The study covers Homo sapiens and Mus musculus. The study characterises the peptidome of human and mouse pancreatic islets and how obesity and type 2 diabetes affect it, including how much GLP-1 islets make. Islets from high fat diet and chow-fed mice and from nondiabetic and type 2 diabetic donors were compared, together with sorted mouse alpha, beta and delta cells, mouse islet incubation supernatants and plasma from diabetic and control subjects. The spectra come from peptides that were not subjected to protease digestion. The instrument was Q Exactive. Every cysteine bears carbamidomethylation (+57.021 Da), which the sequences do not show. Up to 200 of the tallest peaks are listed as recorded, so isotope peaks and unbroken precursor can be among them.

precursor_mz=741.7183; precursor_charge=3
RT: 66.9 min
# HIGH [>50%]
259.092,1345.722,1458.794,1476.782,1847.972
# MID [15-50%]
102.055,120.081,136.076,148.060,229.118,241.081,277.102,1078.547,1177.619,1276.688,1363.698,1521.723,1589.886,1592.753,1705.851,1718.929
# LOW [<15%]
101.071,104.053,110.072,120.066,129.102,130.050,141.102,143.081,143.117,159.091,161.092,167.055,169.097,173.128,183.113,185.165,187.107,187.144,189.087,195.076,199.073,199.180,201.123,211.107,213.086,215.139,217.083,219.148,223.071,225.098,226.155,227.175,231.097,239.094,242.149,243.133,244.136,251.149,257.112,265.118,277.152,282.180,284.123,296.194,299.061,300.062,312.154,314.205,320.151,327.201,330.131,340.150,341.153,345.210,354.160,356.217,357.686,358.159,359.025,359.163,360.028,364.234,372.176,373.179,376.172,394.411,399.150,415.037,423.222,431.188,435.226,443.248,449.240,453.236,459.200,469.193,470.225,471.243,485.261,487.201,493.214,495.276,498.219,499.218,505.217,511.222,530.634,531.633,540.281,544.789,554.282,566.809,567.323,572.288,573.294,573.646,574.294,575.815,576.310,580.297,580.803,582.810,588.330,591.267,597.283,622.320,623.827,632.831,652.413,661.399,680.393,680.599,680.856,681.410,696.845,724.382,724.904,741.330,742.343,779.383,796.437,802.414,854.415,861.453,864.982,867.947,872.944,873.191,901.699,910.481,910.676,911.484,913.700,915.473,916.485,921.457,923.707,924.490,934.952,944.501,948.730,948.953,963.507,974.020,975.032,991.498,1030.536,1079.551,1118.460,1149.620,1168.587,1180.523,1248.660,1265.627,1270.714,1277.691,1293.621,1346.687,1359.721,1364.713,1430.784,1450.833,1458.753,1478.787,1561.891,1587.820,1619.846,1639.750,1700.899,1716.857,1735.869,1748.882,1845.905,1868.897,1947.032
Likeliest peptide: STKLHLPADDVVSIIEEVEE (high)
Theoretical neutral mass: 2222.1318 Da; Bonds covered: 10 of 19; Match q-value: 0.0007; Observed mass: 2222.133 Da
Identified fragments: {"102.055": "imm E", "110.072": "imm H", "130.050": "y1-H2O", "141.102": "internal PA-CO", "148.060": "y1", "161.092": "a2", "169.097": "internal PA", "173.128": "internal SI-CO", "183.113": "internal SI-H2O", "187.107": "internal VS", "189.087": "b2", "199.180": "internal II-CO", "201.123": "internal SI", "211.107": "internal EV-H2O", "215.139": "internal IE-CO", "227.175": "internal II", "229.118": "internal EV", "243.133": "internal IE", "244.136": "internal IE+i", "251.149": "internal LH", "259.092": "y2-H2O", "277.102": "y2", "282.180": "internal LPA", "284.123": "internal PAD", "296.194": "internal SII-H2O", "314.205": "internal SII", "330.131": "internal DDV", "356.217": "internal IIE", "358.159": "y3-H2O", "359.163": "y3-H2O+i", "364.234": "internal LHL", "372.176": "internal IEE", "373.179": "internal IEE+i", "376.172": "y3", "399.150": "internal PADD", "443.248": "internal SIIE", "471.243": "internal IEEV", "485.261": "internal IIEE", "487.201": "y4-H2O", "498.219": "internal PADDV", "499.218": "internal PADDV+i", "505.217": "y4", "567.323": "b5", "580.803": "b11-NH3²⁺", "597.283": "internal PADDVV", "924.490": "b17²⁺", "974.020": "b18²⁺", "1078.547": "b10", "1079.551": "b10+i", "1149.620": "a11", "1177.619": "b11", "1276.688": "b12", "1277.691": "b12+i", "1346.687": "b13-NH3", "1458.794": "b14-H2O", "1561.891": "a15", "1589.886": "b15", "1718.929": "b16", "1847.972": "b17", "1947.032": "b18"}